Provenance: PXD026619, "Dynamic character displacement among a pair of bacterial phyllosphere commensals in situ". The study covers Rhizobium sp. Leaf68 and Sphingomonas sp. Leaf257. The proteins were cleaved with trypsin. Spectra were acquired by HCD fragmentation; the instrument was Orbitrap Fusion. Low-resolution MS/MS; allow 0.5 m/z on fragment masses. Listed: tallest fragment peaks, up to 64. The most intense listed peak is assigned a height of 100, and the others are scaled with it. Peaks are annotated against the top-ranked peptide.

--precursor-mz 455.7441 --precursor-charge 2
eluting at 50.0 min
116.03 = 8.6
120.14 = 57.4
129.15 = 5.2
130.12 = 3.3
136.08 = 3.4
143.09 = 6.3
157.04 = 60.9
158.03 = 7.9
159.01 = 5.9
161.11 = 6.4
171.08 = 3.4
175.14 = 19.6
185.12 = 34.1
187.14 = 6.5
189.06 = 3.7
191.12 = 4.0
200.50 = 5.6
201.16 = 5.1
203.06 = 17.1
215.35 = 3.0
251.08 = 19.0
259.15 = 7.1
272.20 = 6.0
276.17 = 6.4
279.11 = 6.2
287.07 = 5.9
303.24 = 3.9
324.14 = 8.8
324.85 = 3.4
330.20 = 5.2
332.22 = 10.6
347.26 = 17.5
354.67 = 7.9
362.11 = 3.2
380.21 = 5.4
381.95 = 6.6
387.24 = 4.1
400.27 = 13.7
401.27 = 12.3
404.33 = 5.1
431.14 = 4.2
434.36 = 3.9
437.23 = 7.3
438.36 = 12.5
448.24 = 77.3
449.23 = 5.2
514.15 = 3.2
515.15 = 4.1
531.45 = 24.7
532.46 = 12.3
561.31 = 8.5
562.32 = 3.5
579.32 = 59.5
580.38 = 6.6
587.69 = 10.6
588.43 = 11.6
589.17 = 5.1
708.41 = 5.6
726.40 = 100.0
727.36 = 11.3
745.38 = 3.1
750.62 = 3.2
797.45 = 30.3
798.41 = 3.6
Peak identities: 175.14 [y1], 276.17 [y2], 347.26 [y3], 448.24 [y4], 579.32 [y5], 726.40 [y6], 797.45 [y7], 185.12 [b2], 332.22 [b3], 259.15 [y2-17], 330.20 [y3-17], 561.31 [y5-18], 157.04 [a2 or y1-18], 120.14 [immonium F], 449.23 [y4 13C], 580.38 [y5 13C], 727.36 [y6 13C], 798.41 [y7 13C]
Peptide matches:
1. LAFMTATR: 99%
Theoretical neutral mass: 909.4742 Da
Cleavages seen: 7 of 7
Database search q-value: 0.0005
Source protein: Carboxymethylenebutenolidase (GGR46_003282, A0A7W6JWF8)
Protein positions: 128-135